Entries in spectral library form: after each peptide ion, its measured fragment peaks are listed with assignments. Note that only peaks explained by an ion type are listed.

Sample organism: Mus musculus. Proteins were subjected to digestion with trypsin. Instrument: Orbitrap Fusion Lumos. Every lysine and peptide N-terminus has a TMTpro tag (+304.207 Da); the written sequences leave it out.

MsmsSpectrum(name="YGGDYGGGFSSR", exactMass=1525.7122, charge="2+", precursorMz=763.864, ms2=[(112.086, 0.07, "immonium R-NH3"), (120.080, 0.22, "immonium F"), (136.075, 0.15, "immonium Y"), (158.092, 0.14, "y1-NH3"), (175.118, 0.39, "y1"), (245.123, 0.09, "y2-NH3"), (262.150, 0.08, "y2"), (305.213, 0.28, "whole tag"), (332.155, 0.10, "y3-NH3"), (349.181, 0.06, "y3"), (440.281, 0.12, "a1"), (468.276, 0.23, "b1"), (525.298, 0.05, "b2"), (553.272, 0.06, "y5"), (610.293, 0.07, "y6"), (650.292, 0.07, "y7-NH3"), (667.312, 0.09, "y7"), (697.346, 0.33, "b4"), (812.366, 0.06, "y8-H2O"), (830.378, 1.00, "y8"), (860.409, 0.05, "b5"), (928.386, 0.05, "y9-NH3"), (974.447, 0.05, "b7"), (1031.475, 0.12, "b8"), (1059.447, 0.11, "y11")])
Conf.: almost certain, 99%